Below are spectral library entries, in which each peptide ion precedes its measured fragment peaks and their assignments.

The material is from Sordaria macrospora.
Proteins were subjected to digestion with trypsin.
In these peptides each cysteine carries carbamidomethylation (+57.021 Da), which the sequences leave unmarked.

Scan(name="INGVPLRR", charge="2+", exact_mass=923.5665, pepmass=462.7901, data=[(67.895, 115), (69.071, 200), (72.069, 112), (72.081, 658, "immonium V"), (76.924, 126), (79.291, 116), (79.437, 128), (80.936, 124), (86.097, 10000, "immonium L/I"), (91.534, 146), (112.087, 1218, "immonium R-NH3"), (126.433, 147), (126.450, 222), (126.471, 174), (129.102, 587), (139.123, 1100), (158.398, 167), (172.072, 1020, "int. NG"), (175.119, 6505, "y1"), (183.113, 993), (197.627, 487), (200.139, 237, "a2"), (211.107, 865, "b2-NH3"), (211.144, 329, "int. PL"), (228.134, 3226, "b2"), (243.144, 178), (262.669, 547, "y4-NH3 2+"), (267.145, 384, "b3-H2O"), (268.129, 245, "b3-NH3"), (271.143, 548), (271.182, 3776, "y4 2+"), (285.156, 7769, "b3"), (320.716, 230, "y5 2+"), (325.225, 161), (338.218, 1826), (339.203, 2216), (349.228, 1508, "y6 2+"), (356.230, 1282, "a4"), (366.211, 370, "b4-H2O"), (367.200, 155, "b4-NH3"), (367.244, 1113, "int. PLR"), (368.230, 177), (384.224, 660, "b4"), (385.255, 1009), (388.729, 260), (397.734, 713, "y7-NH3 2+"), (406.248, 4788, "y7 2+"), (411.732, 1401), (436.762, 411), (445.274, 952), (453.784, 1525, "precursor-H2O 2+"), (454.276, 2519, "precursor-NH3 2+"), (481.327, 479), (499.335, 822), (523.343, 1121, "y4-H2O"), (524.330, 6059, "y4-NH3"), (534.373, 216), (541.356, 8585, "y4"), (541.446, 190), (637.385, 320), (680.419, 1693, "y6-NH3"), (697.454, 1356), (750.458, 1230, "b7"), (751.446, 258), (768.466, 1611), (794.459, 2109, "y7-NH3"), (811.486, 922, "y7")])
Estimated probability: 0.99